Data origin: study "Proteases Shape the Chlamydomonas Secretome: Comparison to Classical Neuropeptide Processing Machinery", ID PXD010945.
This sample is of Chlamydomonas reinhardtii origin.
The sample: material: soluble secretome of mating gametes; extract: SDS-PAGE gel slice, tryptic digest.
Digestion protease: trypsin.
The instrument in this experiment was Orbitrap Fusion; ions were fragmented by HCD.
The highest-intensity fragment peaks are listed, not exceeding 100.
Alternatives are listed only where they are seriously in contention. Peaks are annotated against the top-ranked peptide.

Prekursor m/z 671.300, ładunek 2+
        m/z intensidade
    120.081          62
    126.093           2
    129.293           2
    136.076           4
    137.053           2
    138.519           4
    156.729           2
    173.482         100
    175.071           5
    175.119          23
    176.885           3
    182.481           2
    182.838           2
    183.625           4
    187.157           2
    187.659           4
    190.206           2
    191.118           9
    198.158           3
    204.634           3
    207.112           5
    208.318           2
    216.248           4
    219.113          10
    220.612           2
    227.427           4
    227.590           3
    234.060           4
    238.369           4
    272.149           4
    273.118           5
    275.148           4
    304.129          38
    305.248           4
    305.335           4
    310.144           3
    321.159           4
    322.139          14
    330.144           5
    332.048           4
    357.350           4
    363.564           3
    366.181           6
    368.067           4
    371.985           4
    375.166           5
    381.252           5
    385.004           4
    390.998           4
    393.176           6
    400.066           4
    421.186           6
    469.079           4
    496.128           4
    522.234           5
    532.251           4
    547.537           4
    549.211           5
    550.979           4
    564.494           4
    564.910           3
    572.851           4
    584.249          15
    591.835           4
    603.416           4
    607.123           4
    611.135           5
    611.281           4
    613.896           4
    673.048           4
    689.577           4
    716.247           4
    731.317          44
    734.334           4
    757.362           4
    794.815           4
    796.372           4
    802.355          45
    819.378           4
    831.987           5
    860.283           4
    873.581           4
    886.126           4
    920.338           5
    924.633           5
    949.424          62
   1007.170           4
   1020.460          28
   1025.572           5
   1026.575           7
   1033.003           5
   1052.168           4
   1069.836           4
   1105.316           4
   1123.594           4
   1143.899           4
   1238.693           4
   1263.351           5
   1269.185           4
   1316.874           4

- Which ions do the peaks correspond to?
  y1 = 175.119, y3 = 421.186, y4 = 584.249, y5 = 731.317, y6 = 802.355, y7 = 949.424, y8 = 1020.460, b2 = 175.071, b3 = 322.139, b4 = 393.176, b6 = 611.281, y2-NH3 = 273.118, b3-H2O = 304.129, b4-H2O = 375.166, b5-H2O = 522.234, int(FA-CO) = 191.118, int(FA) = 219.113, int(FAF) = 366.181, imm. F = 120.081, imm. Y = 136.076

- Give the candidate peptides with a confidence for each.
  SSFAFAFYMDR
Probability: 99%

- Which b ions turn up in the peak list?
  b2, b3, b4 and b6.